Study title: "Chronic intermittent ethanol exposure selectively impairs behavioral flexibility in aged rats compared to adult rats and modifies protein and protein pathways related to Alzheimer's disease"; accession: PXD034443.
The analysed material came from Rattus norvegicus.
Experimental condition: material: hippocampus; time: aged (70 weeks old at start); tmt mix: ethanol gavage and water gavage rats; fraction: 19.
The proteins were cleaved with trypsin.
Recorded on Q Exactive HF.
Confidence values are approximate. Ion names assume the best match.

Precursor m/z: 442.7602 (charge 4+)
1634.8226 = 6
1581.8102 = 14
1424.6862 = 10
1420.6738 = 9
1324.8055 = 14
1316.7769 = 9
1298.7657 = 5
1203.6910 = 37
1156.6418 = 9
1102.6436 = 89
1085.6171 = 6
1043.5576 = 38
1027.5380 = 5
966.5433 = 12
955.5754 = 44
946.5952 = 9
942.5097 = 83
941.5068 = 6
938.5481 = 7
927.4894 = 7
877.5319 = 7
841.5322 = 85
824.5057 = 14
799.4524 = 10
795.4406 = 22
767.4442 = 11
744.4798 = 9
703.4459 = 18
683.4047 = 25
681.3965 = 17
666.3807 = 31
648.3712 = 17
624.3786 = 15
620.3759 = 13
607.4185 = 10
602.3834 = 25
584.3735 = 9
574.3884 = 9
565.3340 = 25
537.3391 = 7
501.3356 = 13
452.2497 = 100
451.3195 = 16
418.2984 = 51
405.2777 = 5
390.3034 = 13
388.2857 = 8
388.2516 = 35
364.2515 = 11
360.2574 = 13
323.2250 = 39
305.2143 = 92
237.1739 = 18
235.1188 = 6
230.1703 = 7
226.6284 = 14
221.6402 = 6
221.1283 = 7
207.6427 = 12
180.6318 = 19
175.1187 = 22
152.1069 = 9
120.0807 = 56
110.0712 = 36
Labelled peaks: b1+ (452.2497) | whole tag (305.2143) | y6+ (1102.6436) | y4+ (841.5322) | Imm-F (120.0807) | y5+ (955.5754) | y7+ (1203.6910) | Imm-H (110.0712) | b3+ (666.3807) | b3-CH4SO+ (602.3834) | b2+ (565.3340) | b4-H2O+ (795.4406) | y1+ (175.1187) | b3-H2O+ (648.3712) | y4-NH3+ (824.5057) | b2-CH4SO+ (501.3356) | y2+ (607.4185) | y8+ (1316.7769) | y3+ (744.4798) | b5+ (927.4894) | a2+ (537.3391) | y5-NH3+ (938.5481) | internal PH (235.1188) | y6-NH3+ (1085.6171) | y8-H2O+ (1298.7657)
Top candidate: (tmtpro)-M(ox)LTFNPHK(tmtpro)R, secure, 99%
Mods: a TMTpro tag on the N-terminus, oxidation on M1 and a TMTpro tag on K8 | Chemical formula: C67[13C]14H132N18[15N]4O19S | Error: +0.3 ppm | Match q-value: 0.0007 | Protein match: Mitogen-activated protein kinase 1 (Mapk1, P63086) | Taxon: Rattus norvegicus | Measured neutral mass: 1767.012 Da | Order not fixed by the main ion series: none